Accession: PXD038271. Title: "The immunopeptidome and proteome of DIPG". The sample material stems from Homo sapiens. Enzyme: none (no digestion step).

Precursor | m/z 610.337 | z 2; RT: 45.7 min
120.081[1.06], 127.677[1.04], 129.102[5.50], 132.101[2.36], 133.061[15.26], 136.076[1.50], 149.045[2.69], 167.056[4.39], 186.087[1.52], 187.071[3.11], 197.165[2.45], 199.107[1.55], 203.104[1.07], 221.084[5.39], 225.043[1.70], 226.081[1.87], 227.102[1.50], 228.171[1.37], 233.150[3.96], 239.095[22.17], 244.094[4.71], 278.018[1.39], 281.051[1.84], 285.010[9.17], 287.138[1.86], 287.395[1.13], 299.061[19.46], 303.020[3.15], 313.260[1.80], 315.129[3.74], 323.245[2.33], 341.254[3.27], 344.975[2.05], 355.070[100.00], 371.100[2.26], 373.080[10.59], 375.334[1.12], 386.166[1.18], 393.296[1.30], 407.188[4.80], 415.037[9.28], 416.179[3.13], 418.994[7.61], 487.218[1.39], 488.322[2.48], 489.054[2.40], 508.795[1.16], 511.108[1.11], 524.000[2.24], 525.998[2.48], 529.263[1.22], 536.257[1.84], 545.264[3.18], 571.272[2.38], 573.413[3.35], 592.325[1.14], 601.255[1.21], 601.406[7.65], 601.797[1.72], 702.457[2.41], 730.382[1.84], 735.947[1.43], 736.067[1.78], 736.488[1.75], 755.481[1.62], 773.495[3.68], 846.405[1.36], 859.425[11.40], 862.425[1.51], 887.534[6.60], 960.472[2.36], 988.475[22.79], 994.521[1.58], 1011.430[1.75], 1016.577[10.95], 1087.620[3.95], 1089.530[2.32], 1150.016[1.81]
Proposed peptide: KVIFITANEAN
Est. probability: 0.99
PTMs: none | Elemental formula: C55H90N14O17 | Share of listed intensity explained: 20% | Bonds covered: 9 of 10 | Source protein: Alpha-2-macroglobulin (A2M, Q7SIH1) | Location: 382-392 | Organism: Bos taurus | Order not shown by the fragments: K1-V2
Fragment ions:
mz,ion
133.061,y1
1016.577,b9
601.406,b5
887.534,b8
1087.620,b10
315.129,y3-H2O
773.495,b7
573.413,a5
341.254,b3
187.071,y2-NH3
488.322,b4
702.457,b6
323.245,b3-H2O
313.260,a3
755.481,b7-H2O
186.087,y2-H2O
228.171,b2
601.255,y6-H2O
508.795,b9 2+
120.081,immonium F